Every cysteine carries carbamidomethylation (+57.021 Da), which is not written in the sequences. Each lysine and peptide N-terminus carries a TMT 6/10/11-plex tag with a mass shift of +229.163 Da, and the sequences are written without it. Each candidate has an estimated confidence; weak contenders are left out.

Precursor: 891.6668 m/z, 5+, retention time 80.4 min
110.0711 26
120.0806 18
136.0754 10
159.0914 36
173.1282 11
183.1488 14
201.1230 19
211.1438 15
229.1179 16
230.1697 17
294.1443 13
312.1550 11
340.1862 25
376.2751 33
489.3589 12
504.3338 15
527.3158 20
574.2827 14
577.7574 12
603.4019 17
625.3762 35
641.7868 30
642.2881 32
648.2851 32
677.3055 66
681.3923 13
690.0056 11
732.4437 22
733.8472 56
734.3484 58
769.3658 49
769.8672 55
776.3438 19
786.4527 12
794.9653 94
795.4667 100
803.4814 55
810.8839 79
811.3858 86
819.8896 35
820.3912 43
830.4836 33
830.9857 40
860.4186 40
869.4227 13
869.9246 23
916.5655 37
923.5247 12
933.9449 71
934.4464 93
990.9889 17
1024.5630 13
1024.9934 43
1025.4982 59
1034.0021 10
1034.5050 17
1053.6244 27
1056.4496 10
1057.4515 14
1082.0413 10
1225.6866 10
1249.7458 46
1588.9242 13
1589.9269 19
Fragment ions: imm. H at 110.0711; imm. W at 159.0914; TV-CO internal at 173.1282; PL-CO internal at 183.1488; TV internal at 201.1230; PL internal at 211.1438; VE internal at 229.1179; cleaved tag at 230.1697; PLE internal at 340.1862; y1 at 376.2751; y2 at 489.3589; y7^2 at 527.3158; b9^2 at 577.7574; y3 at 603.4019; y9^2 at 625.3762; b10^2 at 641.7868; b10^2 isotope at 642.2881; b4 at 648.2851; b11^2 at 677.3055; y4 at 732.4437; b12^2 at 733.8472; b12^2 isotope at 734.3484; b13^2 at 769.3658; b13^2 isotope at 769.8672; b5 at 776.3438; y5-NH3 at 786.4527; y12^2 at 794.9653; y12^2 isotope at 795.4667; y5 at 803.4814; b14-H2O^2 at 810.8839; b14-H2O^2 isotope at 811.3858; b14^2 at 819.8896; b14^2 isotope at 820.3912; y13^2 at 830.4836; y13^2 isotope at 830.9857; b15-H2O^2 at 860.4186; b15^2 at 869.4227; b15^2 isotope at 869.9246; y6 at 916.5655; y14^2 at 923.5247; b16^2 at 933.9449; b16^2 isotope at 934.4464; b18-H2O^2 at 1024.9934; b18-NH3^2 at 1025.4982; b18^2 at 1034.0021; b18^2 isotope at 1034.5050; y7 at 1053.6244; b19-NH3^2 at 1082.0413; y9 at 1249.7458; y12 at 1588.9242; y12 isotope at 1589.9269
Top hit: DMGDQPSGHQAIATVEISIVENSWAPLEPVHLAENLK
Match confidence: 99%
Formula: C191[13C]8H315N49[15N]2O62S | Mass error: -0.4 ppm | Bonds covered: 22 of 36 | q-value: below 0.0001

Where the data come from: organism=Mus musculus. Protease for the digest: trypsin. Acquisition details: instrument Orbitrap Exploris 240, fragmentation HCD.